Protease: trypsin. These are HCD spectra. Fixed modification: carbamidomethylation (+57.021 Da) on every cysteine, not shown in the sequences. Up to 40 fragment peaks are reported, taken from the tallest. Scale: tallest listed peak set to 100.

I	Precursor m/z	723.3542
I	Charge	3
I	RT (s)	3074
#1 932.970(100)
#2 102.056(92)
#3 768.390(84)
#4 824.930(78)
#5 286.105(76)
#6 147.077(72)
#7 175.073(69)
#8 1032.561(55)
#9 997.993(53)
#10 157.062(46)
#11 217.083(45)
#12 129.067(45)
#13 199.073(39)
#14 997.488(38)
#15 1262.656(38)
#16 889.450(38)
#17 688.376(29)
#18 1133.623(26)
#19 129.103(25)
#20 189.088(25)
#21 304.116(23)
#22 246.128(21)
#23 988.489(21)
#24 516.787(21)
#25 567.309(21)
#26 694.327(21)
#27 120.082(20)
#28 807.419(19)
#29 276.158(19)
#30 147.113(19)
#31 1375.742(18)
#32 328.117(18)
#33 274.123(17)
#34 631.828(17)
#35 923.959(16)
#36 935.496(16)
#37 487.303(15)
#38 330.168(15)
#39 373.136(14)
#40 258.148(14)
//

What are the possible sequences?
SSESELCIETPKLTTSEEK (very strong)

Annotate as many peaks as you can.
102.056: imm E
129.103: y1-H2O
147.077: a2
147.113: y1
157.062: b2-H2O
175.073: b2
189.088: TS internal
199.073: SE-H2O internal
217.083: SE internal
246.128: LC-CO internal
258.148: y2-H2O
274.123: LC internal
276.158: y2
286.105: b3-H2O
304.116: b3
330.168: SEL internal
373.136: b4-H2O
516.787: y9^2+
567.309: y10^2+
631.828: y11^2+
688.376: y12^2+
694.327: y6
768.390: y13^2+
807.419: y7
824.930: y14^2+
889.450: y15^2+
923.959: y16-H2O^2+
932.970: y16^2+
935.496: y8
988.489: y17-H2O^2+
997.488: y17^2+
997.993: y17^2+ iso1
1032.561: y9
1133.623: y10
1262.656: y11
1375.742: y12

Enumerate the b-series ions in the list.
b2 and b3.

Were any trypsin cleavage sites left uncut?
Cleavage was missed after K12, for a total of 1.

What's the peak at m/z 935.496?
m/z 935.496 is identified as y8, representing the last 8 residues (KLTTSEEK), charge 1+.

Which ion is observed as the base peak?
Peak m/z 932.970 -> y16^2+: the last 16 residues (SELCIETPKLTTSEEK), charge 2+.